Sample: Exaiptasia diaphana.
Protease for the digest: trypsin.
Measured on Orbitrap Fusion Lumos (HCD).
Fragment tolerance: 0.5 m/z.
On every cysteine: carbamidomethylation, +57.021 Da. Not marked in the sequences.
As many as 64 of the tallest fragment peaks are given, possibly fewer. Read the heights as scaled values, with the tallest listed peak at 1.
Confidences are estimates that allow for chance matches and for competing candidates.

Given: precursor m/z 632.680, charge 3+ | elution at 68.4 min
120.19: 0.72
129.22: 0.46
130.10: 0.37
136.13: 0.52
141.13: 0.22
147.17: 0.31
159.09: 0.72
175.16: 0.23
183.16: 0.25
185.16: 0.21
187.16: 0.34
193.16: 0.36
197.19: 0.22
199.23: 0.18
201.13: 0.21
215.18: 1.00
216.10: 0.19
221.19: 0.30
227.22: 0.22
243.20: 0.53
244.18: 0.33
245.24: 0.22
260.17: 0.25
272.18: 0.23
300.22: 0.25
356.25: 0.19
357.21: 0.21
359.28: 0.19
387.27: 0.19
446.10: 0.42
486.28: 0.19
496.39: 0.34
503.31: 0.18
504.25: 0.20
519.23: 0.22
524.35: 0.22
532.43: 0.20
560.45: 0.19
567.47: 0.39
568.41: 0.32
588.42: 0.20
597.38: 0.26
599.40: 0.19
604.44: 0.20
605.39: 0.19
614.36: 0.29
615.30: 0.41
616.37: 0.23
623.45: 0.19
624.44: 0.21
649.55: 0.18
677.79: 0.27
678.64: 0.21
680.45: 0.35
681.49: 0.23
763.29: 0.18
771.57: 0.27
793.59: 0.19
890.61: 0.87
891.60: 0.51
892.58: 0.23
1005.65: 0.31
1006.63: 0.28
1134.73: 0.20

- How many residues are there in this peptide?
  The peptide is 16 residues long.

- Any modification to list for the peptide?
  None.

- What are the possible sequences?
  {"EILWGYEDPLLAHVLK": "99%"}

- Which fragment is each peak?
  {"215.18": "a(2)", "890.61": "y(8)", "159.09": "imm W", "243.20": "b(2)", "136.13": "imm Y", "891.60": "y(8) M+1", "129.22": "y(1)-18", "446.10": "y(8)^2+", "567.47": "y(5)", "680.45": "y(6)", "496.39": "y(4)", "147.17": "y(1)", "1005.65": "y(9)", "677.79": "y(12)^2+", "260.17": "y(2)", "524.35": "b(4)-18", "1134.73": "y(10)", "359.28": "y(3)", "793.59": "y(7)", "356.25": "b(3)", "599.40": "b(5)", "503.31": "y(9)^2+", "649.55": "y(11)^2+"}

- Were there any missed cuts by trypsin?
  No missed sites.